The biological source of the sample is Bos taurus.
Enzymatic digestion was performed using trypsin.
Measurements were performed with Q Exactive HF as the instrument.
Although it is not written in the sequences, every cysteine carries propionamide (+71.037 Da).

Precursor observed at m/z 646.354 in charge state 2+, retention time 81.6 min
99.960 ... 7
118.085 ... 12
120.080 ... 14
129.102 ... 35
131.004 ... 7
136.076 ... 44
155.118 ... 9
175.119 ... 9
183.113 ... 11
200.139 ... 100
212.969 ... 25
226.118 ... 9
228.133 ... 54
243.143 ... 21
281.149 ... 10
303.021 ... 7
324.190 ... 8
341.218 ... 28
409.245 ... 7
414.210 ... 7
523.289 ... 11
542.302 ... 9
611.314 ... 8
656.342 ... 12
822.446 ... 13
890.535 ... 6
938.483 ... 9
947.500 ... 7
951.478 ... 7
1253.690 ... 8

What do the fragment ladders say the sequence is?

Taking the precursor at m/z 646.354 with its charge of 2+, we get a neutral mass of 1290.693 Da.

From a start of water plus a proton (19.018), the y ions read from the C-terminal end:
y1 118.085: +99.067 = V
y2 281.149: +163.064 = Y
y3 409.245: +128.096 = K
y4 523.289: +114.044 = N
y6 822.446: +299.157 = a gap consistent with L/I + W
y7 951.478: +129.032 = E
Remaining mass between the last y ion and MH+: 340.22 = residues left unassigned

b ladder, read from the N-terminal end, beginning with a proton (1.007):
b2 228.133: +227.126 = a gap consistent with A + R, or L/I + N, or Q + V
b3 341.218: +113.085 = L/I
b5 656.342: +315.124 = a gap consistent with E + W

From b 656.342, y 822.446 and the neutral mass: 186.08 = W
From b 656.342, y 523.289 and the neutral mass: 113.08 = L/I

Reading, N- to C-terminus: [227.126 Da]LEWLNKYV (unresolved stretches are given as masses). L stands for leucine or isoleucine, which have the same mass.

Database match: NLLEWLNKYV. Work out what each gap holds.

NL weighs 227.127, for the gap of 227.126.
Its calculated mass is 1290.697 Da, and the precursor gives 1290.693.

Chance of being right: 0.99
Identified fragments: 118.085 is y1, 281.149 is y2, 409.245 is y3, 523.289 is y4, 822.446 is y6, 951.478 is y7, 228.133 is b2, 341.218 is b3, 656.342 is b5, 324.190 is b3-NH3, 200.139 is a2, 243.143 is internal-NK, 414.210 is internal-WLN, 136.076 is Y immonium